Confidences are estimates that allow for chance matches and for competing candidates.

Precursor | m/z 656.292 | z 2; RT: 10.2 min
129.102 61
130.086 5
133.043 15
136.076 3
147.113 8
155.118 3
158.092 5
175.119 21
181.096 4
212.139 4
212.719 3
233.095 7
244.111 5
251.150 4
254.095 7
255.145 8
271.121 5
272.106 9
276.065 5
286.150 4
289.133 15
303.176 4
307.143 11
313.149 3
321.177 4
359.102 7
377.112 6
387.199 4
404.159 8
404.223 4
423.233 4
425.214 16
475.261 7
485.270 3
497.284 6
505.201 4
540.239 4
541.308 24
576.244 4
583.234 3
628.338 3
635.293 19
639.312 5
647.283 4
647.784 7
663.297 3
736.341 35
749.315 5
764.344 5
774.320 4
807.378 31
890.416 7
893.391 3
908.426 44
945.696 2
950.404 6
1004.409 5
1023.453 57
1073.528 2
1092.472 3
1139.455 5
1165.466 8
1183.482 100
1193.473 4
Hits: {"KC[Carbamidomethyl]N[Deamidated]TATC[Carbamidomethyl]ATQR": "secure"}
Monoisotopic mass: 1310.5707 Da | Share of listed intensity explained: 63% | Bond coverage: 10 of 10
Explained peaks: 133.04 imm. C(cam), 158.09 y1-NH3, 175.12 y1, 271.12 b2-H2O, 272.11 b2-NH3, 276.07 int C[Carbamidomethyl]N[Deamidated], 286.15 y2-NH3, 289.13 b2, 303.18 y2, 359.10 int C[Carbamidomethyl]N[Deamidated]T-H2O, 377.11 int C[Carbamidomethyl]N[Deamidated]T, 387.20 y3-NH3, 404.16 b3, 404.22 y3, 475.26 y4, 576.24 b5, 583.23 y10-H2O 2+, 635.29 y5, 647.28 precursor-H2O 2+, 647.78 precursor-NH3 2+, 736.34 y6, 807.38 y7, 890.42 y8-H2O, 908.43 y8, 1023.45 y9, 1165.47 y10-H2O, 1183.48 y10

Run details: The specimen is from Homo sapiens. Conditions of this sample: clinical group: histologically normal; time: adult; material: pancreas; extract: basic reversed-phase peptide fractionation; method: basic reversed-phase fractionation, LTQ Orbitrap Elite; fraction: 08. Enzymatic digestion was performed using trypsin. The fragments were produced by HCD.